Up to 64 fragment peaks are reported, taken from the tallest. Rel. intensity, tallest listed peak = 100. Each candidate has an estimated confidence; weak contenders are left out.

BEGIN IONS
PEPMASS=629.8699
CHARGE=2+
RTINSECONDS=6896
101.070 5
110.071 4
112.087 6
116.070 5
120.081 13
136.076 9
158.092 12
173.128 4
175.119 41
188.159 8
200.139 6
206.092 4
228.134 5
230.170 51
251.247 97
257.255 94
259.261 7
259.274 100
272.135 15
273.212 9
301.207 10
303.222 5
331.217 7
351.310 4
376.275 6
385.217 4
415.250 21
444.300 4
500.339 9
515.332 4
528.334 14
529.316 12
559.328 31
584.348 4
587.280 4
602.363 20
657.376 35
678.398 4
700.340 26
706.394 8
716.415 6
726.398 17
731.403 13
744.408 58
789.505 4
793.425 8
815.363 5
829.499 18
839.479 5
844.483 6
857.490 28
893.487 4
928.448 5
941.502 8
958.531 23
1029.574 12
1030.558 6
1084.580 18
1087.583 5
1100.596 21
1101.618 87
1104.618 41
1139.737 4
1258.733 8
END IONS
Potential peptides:
  (tmt)-ANIESIINR - very high
Modified residues: a TMT 6/10/11-plex tag on the N-terminus
Chemical formula: C51[13C]4H96N15[15N]O17
Precursor mass error: +0.7 ppm
Bonds covered: 7 of 8
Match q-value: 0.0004
Residues whose order the peaks leave open: I7-N8
Interpreted peaks: b5 (744.41); cleaved tag (230.17); y1 (175.12); b4 (657.38); b6 (857.49); y8 (958.53); b2 (415.25); y5 (602.36); a6 (829.50); b5-H2O (726.40); y2-NH3 (272.14); b3 (528.33); y6 (731.40); y1-NH3 (158.09); b1 (301.21); a3 (500.34); a1 (273.21); precursor (1258.73); y8-NH3 (941.50); a5 (716.42); y7 (844.48); imm. R-NH3 (112.09); b6-H2O (839.48); y3-NH3 (385.22); y4 (515.33); y5-H2O (584.35)
Probable second peptide in the scan: (tmt)-TIDFSQYR, charge 2, m/z 629.84; its peaks: b2 (444.30); b3 (559.33); y5 (700.34); b4 (706.39); b5 (793.43); y6 (815.36); y7 (928.45)

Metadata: Organism of origin: Mytilus galloprovincialis. Sample details: run type: fraction series; material: gills; mixed conditions: control, solvent control (acetone) and TDCPP 10 µg/L at 7 and 28 days; extract: high pH reversed-phase peptide fraction; fraction: fraction 5. The peptides result from digestion with trypsin. Instrument used: LTQ Orbitrap Elite.